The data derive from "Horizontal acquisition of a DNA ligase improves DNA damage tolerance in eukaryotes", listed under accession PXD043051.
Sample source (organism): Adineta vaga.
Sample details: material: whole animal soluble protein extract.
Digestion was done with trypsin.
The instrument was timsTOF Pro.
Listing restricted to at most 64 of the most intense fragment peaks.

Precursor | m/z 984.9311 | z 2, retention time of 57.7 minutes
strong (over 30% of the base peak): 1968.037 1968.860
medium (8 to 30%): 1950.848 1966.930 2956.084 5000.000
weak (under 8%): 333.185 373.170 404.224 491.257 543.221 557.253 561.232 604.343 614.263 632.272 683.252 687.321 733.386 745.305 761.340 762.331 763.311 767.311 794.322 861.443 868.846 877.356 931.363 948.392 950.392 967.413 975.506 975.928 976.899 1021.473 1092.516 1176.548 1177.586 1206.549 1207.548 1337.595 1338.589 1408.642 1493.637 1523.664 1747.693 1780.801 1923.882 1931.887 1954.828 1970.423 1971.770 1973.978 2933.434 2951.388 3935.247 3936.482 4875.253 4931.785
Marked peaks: 333.185: y3 +ASR | 404.224: y4 +A | 491.257: y5 +S | 604.343: y6 +L | 733.386: y7 +E | 861.443: y8 +Q | 1021.473: y9 +C[+57.0215] | 1092.516: y10 +A | 1206.549: y11 +N | 1337.595: y12 +M | 1408.642: y13 +A | 1523.664: y14 +D | 762.331: y14(2+) | 1780.801: y17 +GSL | 561.232: b6 | 632.272: b7 +A | 763.311: b8 +M | 877.356: b9 +N | 948.392: b10 +A | 543.221: b6-H2O | 614.263: b7-H2O | 745.305: b8-H2O | 931.363: b10-NH3 | 975.928: precursor-H2O(2+) | 1968.860: precursor | 373.170: GSLD internal
Peptide: GMGSLDAMNAC[+57.0215]QELSAASR
ID confidence: firm
Elemental formula: C76H129N25O30S3 | Calculated mass: 1967.8499 Da | Mass error: -1.2 ppm | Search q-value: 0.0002 | Observed mass: 1967.848 Da | Residues the ladder does not order: G1-M2, G3-L5, A17-R19